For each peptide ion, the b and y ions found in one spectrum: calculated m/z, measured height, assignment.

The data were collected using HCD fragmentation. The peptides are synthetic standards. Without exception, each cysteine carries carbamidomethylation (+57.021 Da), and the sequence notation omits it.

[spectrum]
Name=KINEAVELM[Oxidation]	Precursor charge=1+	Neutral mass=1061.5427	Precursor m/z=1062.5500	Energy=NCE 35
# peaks
{166.053, 378} <y1>
{242.186, 89} <b2>
{279.137, 396} <y2>
{356.229, 187} <b3>
{408.180, 79} <y3>
{485.272, 407} <b4>
{507.248, 86} <y4>
{556.309, 769} <b5>
{578.285, 44} <y5>
{655.377, 1000} <b6>
{784.420, 893} <b7>
{897.504, 654} <b8>

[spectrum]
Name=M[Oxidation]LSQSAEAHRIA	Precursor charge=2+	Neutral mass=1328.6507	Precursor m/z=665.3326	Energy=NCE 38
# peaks
{261.127, 592} <b2>
{348.159, 148} <b3>
{359.240, 226} <y3>
{496.299, 320} <y4>
{535.273, 74} <y10^2>
{567.336, 513} <y5>
{696.379, 297} <y6>
{767.416, 454} <y7>
{854.448, 835} <y8>
{982.506, 375} <y9>
{1069.538, 1000} <y10>
{1182.623, 71} <y11>

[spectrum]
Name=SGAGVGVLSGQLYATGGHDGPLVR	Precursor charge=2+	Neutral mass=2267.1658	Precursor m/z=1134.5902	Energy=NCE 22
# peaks
{175.119, 459} <y1>
{273.119, 56} <b4>
{274.187, 63} <y2>
{372.188, 133} <b5>
{429.209, 75} <b6>
{484.324, 87} <y4>
{528.278, 258} <b7>
{541.346, 1000} <y5>
{641.362, 257} <b8>
{656.373, 193} <y6>
{728.394, 121} <b9>
{793.432, 98} <y7>
{814.413, 64} <y16^2>
{850.453, 92} <y8>
{870.955, 108} <y17^2>
{907.474, 286} <y9>
{913.474, 141} <b11>
{920.489, 30} <y18^2>
{949.000, 344} <y19^2>
{998.534, 65} <y20^2>
{1008.522, 350} <y10>
{1026.558, 239} <b12>
{1027.045, 193} <y21^2>
{1079.559, 391} <y11>
{1091.074, 35} <y23^2>
{1189.621, 160} <b13>
{1242.623, 330} <y12>
{1260.658, 85} <b14>
{1355.707, 150} <y13>
{1361.706, 82} <b15>
{1483.765, 59} <y14>
{1540.787, 184} <y15>
{1612.808, 55} <b18>
{1627.819, 209} <y16>
{1727.835, 180} <b19>
{1740.903, 148} <y17>
{1784.856, 30} <b20>

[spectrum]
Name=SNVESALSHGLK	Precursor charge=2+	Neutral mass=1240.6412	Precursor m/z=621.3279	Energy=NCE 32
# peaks
{147.113, 57} <y1>
{202.082, 1000} <b2>
{260.197, 15} <y2>
{301.151, 219} <b3>
{317.218, 89} <y3>
{327.700, 2} <y6^2>
{363.219, 4} <y7^2>
{406.735, 26} <y8^2>
{430.193, 44} <b4>
{454.277, 103} <y4>
{471.256, 23} <y9^2>
{517.225, 13} <b5>
{520.790, 91} <y10^2>
{541.309, 166} <y5>
{577.812, 26} <y11^2>
{588.262, 14} <b6>
{654.393, 143} <y6>
{701.346, 7} <b7>
{725.430, 145} <y7>
{788.378, 5} <b8>
{812.462, 509} <y8>
{925.437, 5} <b9>
{941.505, 469} <y9>
{982.459, 12} <b10>
{1040.573, 160} <y10>
{1095.543, 15} <b11>
{1154.616, 3} <y11>

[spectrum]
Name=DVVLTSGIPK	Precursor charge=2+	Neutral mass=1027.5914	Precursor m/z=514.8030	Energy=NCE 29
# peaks
{147.113, 76} <y1>
{215.103, 905} <b2>
{244.166, 730} <y2>
{301.679, 8} <y6^2>
{314.171, 523} <b3>
{357.250, 22} <y3>
{358.221, 20} <y7^2>
{407.755, 98} <y8^2>
{414.271, 50} <y4>
{427.255, 71} <b4>
{501.303, 177} <y5>
{528.303, 38} <b5>
{602.351, 802} <y6>
{672.356, 28} <b7>
{715.435, 1000} <y7>
{785.440, 23} <b8>
{814.503, 888} <y8>

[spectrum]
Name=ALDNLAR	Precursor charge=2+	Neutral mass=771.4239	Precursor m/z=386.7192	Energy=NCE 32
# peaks
{175.119, 203} <y1>
{185.128, 159} <b2>
{237.145, 1} <y4^2>
{246.156, 111} <y2>
{300.155, 20} <b3>
{359.240, 85} <y3>
{414.198, 23} <b4>
{473.283, 461} <y4>
{588.310, 1000} <y5>
{701.394, 65} <y6>

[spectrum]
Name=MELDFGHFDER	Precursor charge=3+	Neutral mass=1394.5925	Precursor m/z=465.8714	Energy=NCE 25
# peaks
{175.119, 56} <y1>
{261.090, 344} <b2>
{283.632, 2} <y4^2>
{304.162, 507} <y2>
{352.162, 105} <y5^2>
{374.174, 18} <b3>
{380.672, 94} <y6^2>
{415.679, 5} <b7^2>
{419.188, 58} <y3>
{454.206, 422} <y7^2>
{489.201, 10} <b4>
{511.720, 349} <y8^2>
{546.726, 6} <b9^2>
{566.257, 165} <y4>
{568.262, 1000} <y9^2>
{632.783, 579} <y10^2>
{693.291, 1} <b6>
{703.316, 65} <y5>
{760.337, 125} <y6>
{830.350, 1} <b7>
{907.406, 62} <y7>
{1022.433, 55} <y8>

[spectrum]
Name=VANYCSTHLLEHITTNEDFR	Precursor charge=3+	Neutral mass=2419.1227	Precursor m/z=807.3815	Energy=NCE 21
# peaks
{171.113, 95} <b2>
{285.156, 134} <b3>
{322.187, 711} <y2>
{448.219, 56} <b4>
{566.773, 138} <y9^2>
{608.250, 32} <b5>
{631.294, 56} <y10^2>
{680.300, 55} <y5>
{687.836, 32} <y11^2>
{695.282, 19} <b6>
{713.333, 385} <b12^2>
{744.378, 31} <y12^2>
{769.875, 475} <b13^2>
{781.348, 94} <y6>
{812.908, 71} <y13^2>
{820.398, 103} <b14^2>
{863.431, 64} <y14^2>
{870.922, 18} <b15^2>
{882.395, 412} <y7>
{906.947, 249} <y15^2>
{927.944, 19} <b16^2>
{986.963, 379} <y16^2>
{992.465, 25} <b17^2>
{995.479, 108} <y8>
{1046.472, 29} <b9>
{1049.979, 1000} <b18^2>
{1068.494, 217} <y17^2>
{1125.516, 232} <y18^2>
{1132.538, 42} <y9>
{1161.034, 47} <y19^2>
{1288.599, 80} <b11>
{1425.658, 22} <b12>

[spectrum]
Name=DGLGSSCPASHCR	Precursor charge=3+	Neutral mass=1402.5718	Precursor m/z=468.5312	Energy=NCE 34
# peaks
{173.056, 106} <b2>
{175.119, 245} <y1>
{286.140, 73} <b3>
{335.150, 91} <y2>
{343.161, 16} <b4>
{364.169, 335} <y6^2>
{444.184, 225} <y7^2>
{472.209, 130} <y3>
{487.700, 110} <y8^2>
{531.216, 127} <y9^2>
{559.241, 212} <y4>
{559.727, 530} <y10^2>
{616.269, 31} <y11^2>
{630.278, 132} <y5>
{644.780, 16} <y12^2>
{727.330, 1000} <y6>
{887.361, 65} <y7>
{974.393, 33} <y8>

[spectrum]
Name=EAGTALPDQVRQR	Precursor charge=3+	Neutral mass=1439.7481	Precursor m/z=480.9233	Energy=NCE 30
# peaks
{175.119, 48} <y1>
{201.087, 41} <b2>
{303.178, 9} <y2>
{343.706, 267} <y5^2>
{401.220, 41} <y6^2>
{449.746, 1000} <y7^2>
{506.288, 535} <y8^2>
{541.807, 714} <y9^2>
{592.331, 101} <y10^2>
{620.841, 467} <y11^2>
{640.330, 6} <b7>
{656.360, 54} <y12^2>
{686.406, 6} <y5>
{898.485, 39} <y7>

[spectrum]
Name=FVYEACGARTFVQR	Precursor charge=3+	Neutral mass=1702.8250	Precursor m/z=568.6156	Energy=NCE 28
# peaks
{175.119, 8} <y1>
{247.144, 91} <b2>
{303.178, 2} <y2>
{402.246, 2} <y3>
{403.735, 2} <y6^2>
{410.207, 6} <b3>
{439.254, 1} <y7^2>
{467.764, 9} <y8^2>
{547.780, 24} <y9^2>
{549.314, 2} <y4>
{583.298, 131} <y10^2>
{647.820, 137} <y11^2>
{650.362, 3} <y5>
{729.351, 1000} <y12^2>
{778.886, 72} <y13^2>
{1155.525, 1} <b10>

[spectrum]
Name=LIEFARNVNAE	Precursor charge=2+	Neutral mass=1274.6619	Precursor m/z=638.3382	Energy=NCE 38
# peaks
{148.060, 570} <y1>
{219.098, 409} <y2>
{227.175, 872} <b2>
{333.140, 63} <y3>
{356.218, 168} <b3>
{365.716, 4} <b6^2>
{387.199, 6} <y7^2>
{422.737, 13} <b7^2>
{432.209, 8} <y4>
{503.286, 19} <b4>
{546.252, 5} <y5>
{574.324, 12} <b5>
{702.353, 186} <y6>
{730.425, 69} <b6>
{773.390, 252} <y7>
{844.468, 172} <b7>
{920.458, 503} <y8>
{943.536, 67} <b8>
{1049.501, 1000} <y9>
{1057.579, 153} <b9>
{1128.616, 12} <b10>
{1162.585, 100} <y10>

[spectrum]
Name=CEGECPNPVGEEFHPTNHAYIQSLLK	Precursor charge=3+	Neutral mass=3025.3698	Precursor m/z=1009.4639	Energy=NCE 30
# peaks
{147.113, 114} <y1>
{260.197, 103} <y2>
{290.081, 795} <b2>
{347.102, 916} <b3>
{460.313, 92} <y4>
{476.145, 510} <b4>
{588.372, 112} <y5>
{636.175, 312} <b5>
{692.883, 231} <y12^2>
{761.412, 83} <y13^2>
{834.946, 85} <y14^2>
{864.519, 83} <y7>
{935.556, 82} <y8>
{992.500, 541} <y17^2>
{1090.560, 1000} <y19^2>
{1196.108, 711} <y21^2>
{1276.124, 251} <y22^2>
{1384.758, 466} <y12>
{1521.817, 75} <y13>

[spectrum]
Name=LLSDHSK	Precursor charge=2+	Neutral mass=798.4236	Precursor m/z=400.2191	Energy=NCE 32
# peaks
{147.113, 96} <y1>
{227.175, 116} <b2>
{234.145, 141} <y2>
{287.135, 11} <y5^2>
{343.677, 33} <y6^2>
{371.204, 405} <y3>
{486.231, 92} <y4>
{573.263, 1000} <y5>
{686.347, 475} <y6>